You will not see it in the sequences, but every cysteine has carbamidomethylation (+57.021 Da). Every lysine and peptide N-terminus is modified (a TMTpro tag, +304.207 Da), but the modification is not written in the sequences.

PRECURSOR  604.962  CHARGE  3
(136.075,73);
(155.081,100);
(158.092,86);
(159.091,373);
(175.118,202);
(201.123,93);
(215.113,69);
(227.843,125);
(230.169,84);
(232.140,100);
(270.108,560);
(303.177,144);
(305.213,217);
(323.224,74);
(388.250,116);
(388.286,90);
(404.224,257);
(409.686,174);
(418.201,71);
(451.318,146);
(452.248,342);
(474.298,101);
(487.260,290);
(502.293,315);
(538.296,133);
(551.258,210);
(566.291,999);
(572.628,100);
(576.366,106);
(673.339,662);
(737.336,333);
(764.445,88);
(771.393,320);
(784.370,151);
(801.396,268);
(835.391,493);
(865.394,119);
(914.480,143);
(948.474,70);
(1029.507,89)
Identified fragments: 175.118: y1 | 232.140: y2 | 303.177: y3 | 404.224: y4 | 551.258: y5 | 737.336: y6 | 865.394: y7 | 452.248: b1 | 566.291: b2 | 835.391: b5 | 948.474: b6 | 158.092: y1-NH3 | 215.113: y2-NH3 | 487.260: y5-CH4SO | 673.339: y6-CH4SO | 801.396: y7-CH4SO | 914.480: y8-CH4SO | 1029.507: y9-CH4SO | 502.293: b2-CH4SO | 771.393: b5-CH4SO | 538.296: a2 | 155.081: internal PG | 270.108: internal PGD | 159.091: imm. W | 305.213: whole tag
Call: M[+15.9949]NPGDLQWM[+15.9949]TAGR
Posterior probability: 0.99
Modifications: oxidation on M1 and oxidation on M9
Calculated mass: 1811.8619 Da
Intensity explained: 81%
Backbone bonds with an ion: 10 of 12
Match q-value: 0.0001
Protein: Pirin (PIR, O00625)
Residues: 85-97
Organism: Homo sapiens
Measured neutral mass: 1811.864 Da
Order taken from the database: P3-D5

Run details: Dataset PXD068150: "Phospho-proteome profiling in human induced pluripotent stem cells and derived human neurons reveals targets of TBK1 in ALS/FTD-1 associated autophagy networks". This sample is of Homo sapiens origin. Experimental condition: method: TMTpro 18-plex, Orbitrap HCD MS2. The digesting enzyme was trypsin. Fragmentation used: HCD.